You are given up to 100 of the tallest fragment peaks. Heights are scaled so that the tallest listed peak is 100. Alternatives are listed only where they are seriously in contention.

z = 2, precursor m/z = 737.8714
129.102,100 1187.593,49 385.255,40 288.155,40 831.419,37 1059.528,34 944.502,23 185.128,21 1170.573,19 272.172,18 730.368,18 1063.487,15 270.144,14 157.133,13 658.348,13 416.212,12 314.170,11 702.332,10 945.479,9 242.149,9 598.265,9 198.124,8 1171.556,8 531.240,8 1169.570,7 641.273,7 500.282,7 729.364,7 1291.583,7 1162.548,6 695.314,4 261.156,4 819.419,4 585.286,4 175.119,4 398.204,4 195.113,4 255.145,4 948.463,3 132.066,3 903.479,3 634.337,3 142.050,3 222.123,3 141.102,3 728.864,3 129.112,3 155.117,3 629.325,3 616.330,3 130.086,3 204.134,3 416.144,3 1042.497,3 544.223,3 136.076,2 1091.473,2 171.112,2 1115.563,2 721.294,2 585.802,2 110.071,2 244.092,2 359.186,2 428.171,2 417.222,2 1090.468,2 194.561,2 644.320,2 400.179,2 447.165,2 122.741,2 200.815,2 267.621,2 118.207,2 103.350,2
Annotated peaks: y1 +R (175.119), y2 +P (272.172), y3 +I (385.255), y4 +D (500.282), y5 +E (629.325), y6 +T (730.368), y7 +T (831.419), y8 +L (944.502), y9 +D (1059.528), y10 +Q (1187.593), b2 +TK[Carboxymethyl] (288.155), b3 +Q (416.212), b4 +D (531.240), b5 +L (644.320), y2-NH3 (255.145), y9-NH3 (1042.497), y10-H2O (1169.570), y10-NH3 (1170.573), y10-H2O++ (585.286), b2-H2O (270.144), b3-H2O (398.204), a5 (616.330), precursor-H2O++ (728.864), precursor-NH3++ (729.364), int(QD) (244.092), immonium R (129.112)
Sequences that fit:
* TK[Carboxymethyl]QDLTTEDIPR: 0.50
* [Carboxymethyl]-TKQDLTTEDIPR: 0.10
* another sequence or form: 0.40
The site of the modification is ambiguous.
Precursor neutral mass: 1473.728 Da

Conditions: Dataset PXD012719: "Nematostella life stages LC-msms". Species: Nematostella vectensis. The proteins were cleaved with trypsin. Instrument = Q Exactive; fragmentation = HCD.